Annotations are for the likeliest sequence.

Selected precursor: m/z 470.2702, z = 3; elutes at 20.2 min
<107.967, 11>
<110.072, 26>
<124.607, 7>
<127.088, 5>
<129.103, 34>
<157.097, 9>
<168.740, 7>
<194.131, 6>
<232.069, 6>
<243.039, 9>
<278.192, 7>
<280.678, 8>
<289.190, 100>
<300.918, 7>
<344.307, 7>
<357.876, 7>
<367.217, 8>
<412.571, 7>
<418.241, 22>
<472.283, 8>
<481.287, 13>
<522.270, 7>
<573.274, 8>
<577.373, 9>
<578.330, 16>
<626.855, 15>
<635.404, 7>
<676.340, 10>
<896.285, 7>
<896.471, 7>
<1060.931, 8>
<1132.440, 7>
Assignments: y2 (278.192), y4 (577.373), y4²⁺ (289.190), y8²⁺ (481.287), y10²⁺ (578.330), y11²⁺ (626.855), y11³⁺ (418.241), b2 (157.097), y4-NH3²⁺ (280.678), y8-H2O²⁺ (472.283), a2 (129.103), imm. H (110.072)
Candidates:
#1 GVPGHAVVDHR[+6.0201]PR[+6.0201] | 0.85
#2 something else | 0.15
Formula: C48[13C]12H97N23O16 | Precursor error: +0.1 ppm | Intensity explained: 64% | Bonds covered: 5 of 12 | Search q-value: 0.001 | Protein match: RNA-binding protein 26 (RBM26, Q5T8P6) | Protein positions: 879-891 | Protein's organism: Homo sapiens

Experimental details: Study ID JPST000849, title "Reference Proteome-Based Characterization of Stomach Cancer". The sample was taken from Homo sapiens. Recorded for this sample: strain: SNU-1; material: cells; health: stomach cancer; fraction: fraction 7. The proteins had been digested by trypsin. Acquired on Q Exactive with HCD.